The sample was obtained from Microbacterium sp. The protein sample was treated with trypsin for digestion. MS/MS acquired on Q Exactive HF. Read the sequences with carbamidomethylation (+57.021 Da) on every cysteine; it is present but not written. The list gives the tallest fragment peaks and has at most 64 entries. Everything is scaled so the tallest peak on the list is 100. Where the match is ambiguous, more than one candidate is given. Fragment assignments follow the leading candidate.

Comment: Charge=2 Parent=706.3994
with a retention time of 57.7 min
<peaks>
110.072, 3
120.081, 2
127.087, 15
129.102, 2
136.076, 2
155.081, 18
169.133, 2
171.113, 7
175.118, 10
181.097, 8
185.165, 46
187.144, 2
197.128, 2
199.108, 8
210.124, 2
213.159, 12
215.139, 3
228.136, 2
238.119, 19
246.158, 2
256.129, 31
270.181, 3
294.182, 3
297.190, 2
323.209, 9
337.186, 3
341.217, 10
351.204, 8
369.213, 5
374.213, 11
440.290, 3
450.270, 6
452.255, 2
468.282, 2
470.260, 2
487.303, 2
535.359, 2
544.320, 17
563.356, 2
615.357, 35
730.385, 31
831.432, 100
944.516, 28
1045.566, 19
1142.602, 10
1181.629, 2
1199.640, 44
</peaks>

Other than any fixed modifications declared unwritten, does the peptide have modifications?
No, nothing to report.

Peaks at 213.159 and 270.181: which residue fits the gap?
The separation is 57.022, consistent with glycine (G) at residue mass 57.021.

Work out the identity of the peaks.
ion	m/z
y1 +R	175.118
y2 +A	246.158
y4 +GA	374.213
y5 +L	487.303
y6 +G	544.320
y7 +A	615.357
y8 +D	730.385
y9 +T	831.432
y10 +I	944.516
y11 +T	1045.566
y12 +P	1142.602
y13 +G	1199.640
b2 +LV	213.159
b3 +G	270.181
b5 +PT	468.282
y13-H2O	1181.629
b5-H2O	450.270
b6-H2O	563.356
a2	185.165
int GP-CO	127.087
int GP	155.081
int GL	171.113
int PT-H2O	181.097
int TI-CO	187.144
int TI-H2O	197.128
int PT	199.108
int TI	215.139
int GLG	228.136
int GPT-H2O	238.119
int GPT	256.129
int GPTI	369.213

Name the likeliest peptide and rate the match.
LVGPTITDAGLGAAR (0.99)

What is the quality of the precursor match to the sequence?
Theory gives m/z 706.3988; the error is then +0.8 ppm.

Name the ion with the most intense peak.
The peak at m/z 831.432 belongs to y9, i.e. the last 9 residues (TDAGLGAAR), charge 1+.

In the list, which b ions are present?
b2, b3 and b5.